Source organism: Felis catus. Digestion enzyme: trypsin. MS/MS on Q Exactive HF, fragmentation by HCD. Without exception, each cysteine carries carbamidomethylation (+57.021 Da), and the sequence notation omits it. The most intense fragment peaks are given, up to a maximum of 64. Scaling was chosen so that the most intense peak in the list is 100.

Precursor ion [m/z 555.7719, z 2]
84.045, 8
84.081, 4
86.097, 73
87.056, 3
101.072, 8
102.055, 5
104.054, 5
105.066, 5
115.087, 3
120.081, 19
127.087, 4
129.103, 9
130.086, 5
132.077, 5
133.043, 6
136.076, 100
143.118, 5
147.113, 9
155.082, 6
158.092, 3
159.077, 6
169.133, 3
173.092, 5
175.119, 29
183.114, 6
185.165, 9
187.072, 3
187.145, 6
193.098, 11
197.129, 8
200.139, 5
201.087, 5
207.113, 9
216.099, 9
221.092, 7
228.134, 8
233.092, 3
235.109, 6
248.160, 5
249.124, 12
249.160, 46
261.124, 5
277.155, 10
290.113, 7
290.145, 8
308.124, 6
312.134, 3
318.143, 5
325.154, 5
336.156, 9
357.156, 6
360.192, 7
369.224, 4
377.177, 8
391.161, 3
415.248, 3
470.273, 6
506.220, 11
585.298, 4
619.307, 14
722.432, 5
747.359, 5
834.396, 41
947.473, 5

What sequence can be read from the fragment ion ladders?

The precursor ion (m/z 555.7719, charge 2+) has a neutral mass of 1109.529 Da.

The y ions, taken from the C-terminus, build up from water plus a proton (19.018):
y1 175.119: +156.101 = R
y2 290.145: +115.026 = D
y3 377.177: +87.032 = S
y4 506.220: +129.043 = E
y5 619.307: +113.087 = L/I
y6 747.359: +128.052 = Q
y7 834.396: +87.037 = S
y8 947.473: +113.077 = L/I
Remainder from the last y ion to MH+: 163.06 = Y

Peptide matched to the spectrum: YLSQIESDR, computed mass 1109.535 Da. The ladders do not distinguish L from I.

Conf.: secure
Labelled peaks: 136.076 [imm. Y], 86.097 [imm. L/I], 249.160 [a2], 834.396 [y7], 175.119 [y1], 619.307 [y5], 506.220 [y4], 277.155 [b2], 216.099 [int. SQ], 101.072 [imm. Q], 290.145 [y2], 377.177 [y3], 84.045 [imm. E-H2O], 947.473 [y8], 102.055 [imm. E], 747.359 [y6], 158.092 [y1-NH3]
Probably mixed in: GLGPSIDTPPR [z=2] - 228.134 [b3], 369.224 [y3], 470.273 [y4], 585.298 [y5]